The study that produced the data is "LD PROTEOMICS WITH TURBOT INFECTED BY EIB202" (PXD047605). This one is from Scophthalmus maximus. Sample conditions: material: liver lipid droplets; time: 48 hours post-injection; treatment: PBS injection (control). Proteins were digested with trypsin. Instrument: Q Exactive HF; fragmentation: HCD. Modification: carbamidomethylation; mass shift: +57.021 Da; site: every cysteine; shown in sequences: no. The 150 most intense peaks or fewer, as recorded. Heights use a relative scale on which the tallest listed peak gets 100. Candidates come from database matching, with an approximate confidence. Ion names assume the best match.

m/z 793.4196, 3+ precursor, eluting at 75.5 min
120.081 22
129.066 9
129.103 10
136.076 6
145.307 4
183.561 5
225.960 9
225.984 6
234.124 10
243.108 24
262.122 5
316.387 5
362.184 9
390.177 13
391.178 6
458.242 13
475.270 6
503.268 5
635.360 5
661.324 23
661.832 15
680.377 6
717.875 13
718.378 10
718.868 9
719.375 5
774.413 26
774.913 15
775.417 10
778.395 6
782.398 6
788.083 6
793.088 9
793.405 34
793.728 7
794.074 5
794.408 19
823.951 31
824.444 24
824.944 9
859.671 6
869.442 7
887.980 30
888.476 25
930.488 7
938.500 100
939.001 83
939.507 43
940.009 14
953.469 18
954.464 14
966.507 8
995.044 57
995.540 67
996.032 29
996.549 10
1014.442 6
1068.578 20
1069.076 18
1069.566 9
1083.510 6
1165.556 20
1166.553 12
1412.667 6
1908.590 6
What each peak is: 680.377 (y6+) | 953.469 (y9+) | 1165.556 (y11+) | 661.324 (y12++) | 717.875 (y13++) | 774.413 (y14++) | 823.951 (y15++) | 887.980 (y16++) | 938.500 (y17++) | 995.044 (y18++) | 1068.578 (y19++) | 129.066 (b2+) | 243.108 (b3+) | 390.177 (b4+) | 503.268 (b5+) | 362.184 (a4+) | 475.270 (a5+) | 120.081 (Imm-F) | 391.178 (b4+ iso1) | 661.832 (y12++ iso1) | 718.378 (y13++ iso1) | 774.913 (y14++ iso1) | 775.417 (y14++ iso2) | 888.476 (y16++ iso1) | 939.001 (y17++ iso1) | 939.507 (y17++ iso2) | 940.009 (y17++ iso3) | 954.464 (y9+ iso1) | 995.540 (y18++ iso1) | 1069.076 (y19++ iso1) | 1166.553 (y11+ iso1)
Hits:
1. GANFLTQVLLRPN[Deamidated]ASDLTGSFR (98%)
PTMs: deamidation on N13
Calculated mass: 2377.2390 Da
Error: -0.9 ppm
Share of listed intensity explained: 71%
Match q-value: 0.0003
Measured neutral mass: 2377.237 Da
Stretches of unproven order: G1-A2, P12-N13, A14-D16, L17-R22